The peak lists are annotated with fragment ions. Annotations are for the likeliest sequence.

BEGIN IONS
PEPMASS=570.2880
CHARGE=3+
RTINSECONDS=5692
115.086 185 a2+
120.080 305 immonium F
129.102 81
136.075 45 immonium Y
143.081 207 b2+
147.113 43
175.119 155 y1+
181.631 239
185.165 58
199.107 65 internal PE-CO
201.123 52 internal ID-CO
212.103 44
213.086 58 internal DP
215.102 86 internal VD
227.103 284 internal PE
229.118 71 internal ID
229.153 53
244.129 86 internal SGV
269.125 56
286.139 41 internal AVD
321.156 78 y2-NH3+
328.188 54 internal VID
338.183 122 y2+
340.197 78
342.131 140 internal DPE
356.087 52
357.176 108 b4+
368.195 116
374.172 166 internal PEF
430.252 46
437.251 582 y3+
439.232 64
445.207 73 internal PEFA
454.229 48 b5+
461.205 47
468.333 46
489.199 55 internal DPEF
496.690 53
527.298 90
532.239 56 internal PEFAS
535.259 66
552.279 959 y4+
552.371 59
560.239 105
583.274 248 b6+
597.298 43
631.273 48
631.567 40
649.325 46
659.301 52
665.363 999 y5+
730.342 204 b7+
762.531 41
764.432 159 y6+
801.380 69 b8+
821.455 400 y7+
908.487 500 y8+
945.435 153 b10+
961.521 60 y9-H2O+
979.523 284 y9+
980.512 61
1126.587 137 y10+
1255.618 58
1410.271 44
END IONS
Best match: AAVDPEFASGVIDVYR
Certainty: high
PTMs: none
Molecular formula: C77H117N19O25
Calculated mass: 1707.8468 Da
Error: -2.7 ppm
Cleavages seen: 13 of 15
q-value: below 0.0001
Precursor neutral mass: 1707.842 Da
Order not fixed by the main ion series: V3-D4

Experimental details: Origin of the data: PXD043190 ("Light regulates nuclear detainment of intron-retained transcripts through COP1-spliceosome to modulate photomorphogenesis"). The material is from Arabidopsis thaliana. Conditions of this sample: genotype: DCS2 overexpression (YFP tag); treatment: immunoprecipitation bait DCS2 (YFP tag). The protease here was trypsin. Fragment spectra were generated by HCD and measured on Orbitrap Fusion.